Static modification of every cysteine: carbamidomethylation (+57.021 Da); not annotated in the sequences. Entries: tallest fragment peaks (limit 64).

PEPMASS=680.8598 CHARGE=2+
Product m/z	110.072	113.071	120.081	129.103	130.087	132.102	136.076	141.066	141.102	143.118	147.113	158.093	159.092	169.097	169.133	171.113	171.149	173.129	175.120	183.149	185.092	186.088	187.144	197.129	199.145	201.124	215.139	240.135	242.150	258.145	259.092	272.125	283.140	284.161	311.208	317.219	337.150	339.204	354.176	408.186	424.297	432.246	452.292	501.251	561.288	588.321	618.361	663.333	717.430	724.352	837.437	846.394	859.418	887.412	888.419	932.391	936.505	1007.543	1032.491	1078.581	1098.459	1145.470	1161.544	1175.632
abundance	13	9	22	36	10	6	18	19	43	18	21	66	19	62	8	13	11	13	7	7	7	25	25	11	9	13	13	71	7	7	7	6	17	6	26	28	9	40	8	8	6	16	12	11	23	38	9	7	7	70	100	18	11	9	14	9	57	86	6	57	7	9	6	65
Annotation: 129.103 (y1-H2O), 130.087 (y1-NH3), 136.076 (imm Y), 141.102 (int AP-CO), 143.118 (int AV-CO), 147.113 (y1), 158.093 (a2), 169.097 (int AP), 171.113 (int AV), 186.088 (b2), 240.135 (int APA), 242.150 (int AAV), 283.140 (b3), 317.219 (y3), 337.150 (b4-NH3), 339.204 (int PAAV), 354.176 (b4), 408.186 (b5-NH3), 432.246 (y4), 561.288 (y5), 588.321 (y11^2), 724.352 (y6), 837.437 (y7), 936.505 (y8), 1007.543 (y9), 1078.581 (y10), 1175.632 (y11)
Call: NAPAAVLYEDGLK (firm)
Modifications: none
Calculated mass: 1359.7034 Da
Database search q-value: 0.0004
Species: Saccharomyces cerevisiae
Observed mass: 1359.705 Da
Stretches of unproven order: N1-A2, G11-L12

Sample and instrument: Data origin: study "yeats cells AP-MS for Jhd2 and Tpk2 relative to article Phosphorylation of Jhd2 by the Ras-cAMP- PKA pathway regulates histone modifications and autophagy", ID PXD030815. This sample is of Saccharomyces cerevisiae origin. Experimental condition: material: affinity-purified protein complexes from cell lysate; medium: YPD rich medium; time: grown to OD600 1.0; extract: anti-FLAG or IgG bead affinity purification, on-bead trypsin digest. Digestion enzyme: trypsin. MS instrument: Q Exactive HF | fragmentation: HCD.